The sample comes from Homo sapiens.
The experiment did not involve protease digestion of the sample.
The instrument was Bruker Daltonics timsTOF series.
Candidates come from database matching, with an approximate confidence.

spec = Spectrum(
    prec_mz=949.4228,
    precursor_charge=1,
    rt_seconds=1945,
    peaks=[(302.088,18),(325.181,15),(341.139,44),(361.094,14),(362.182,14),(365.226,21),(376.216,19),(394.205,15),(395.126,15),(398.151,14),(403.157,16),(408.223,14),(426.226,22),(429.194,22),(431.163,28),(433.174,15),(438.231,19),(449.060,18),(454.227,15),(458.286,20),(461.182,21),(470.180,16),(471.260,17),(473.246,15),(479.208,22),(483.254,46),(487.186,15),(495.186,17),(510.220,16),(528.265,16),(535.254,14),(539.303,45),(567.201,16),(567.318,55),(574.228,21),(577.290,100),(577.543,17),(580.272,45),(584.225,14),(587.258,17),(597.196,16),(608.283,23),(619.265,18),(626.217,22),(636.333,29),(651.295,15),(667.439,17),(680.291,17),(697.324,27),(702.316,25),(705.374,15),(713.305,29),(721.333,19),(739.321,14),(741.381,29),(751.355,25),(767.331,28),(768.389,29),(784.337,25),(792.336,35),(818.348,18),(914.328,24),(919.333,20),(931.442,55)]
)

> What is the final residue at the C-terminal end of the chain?
It is phenylalanine (F).

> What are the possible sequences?
GEDAPNLSF (confident)

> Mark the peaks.
b3 at 302.088, internal PNL at 325.181, b5 at 470.180, b6-NH3 at 567.201, y5 at 577.290, b6 at 584.225, b7-NH3 at 680.291, b8 at 784.337

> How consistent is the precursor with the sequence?
The m/z calculates to 949.4262, so the error is -3.5 ppm.

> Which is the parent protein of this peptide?
Serologically defined colon cancer antigen 8 (SDCCAG8, Q86SQ7), residues 44 to 52.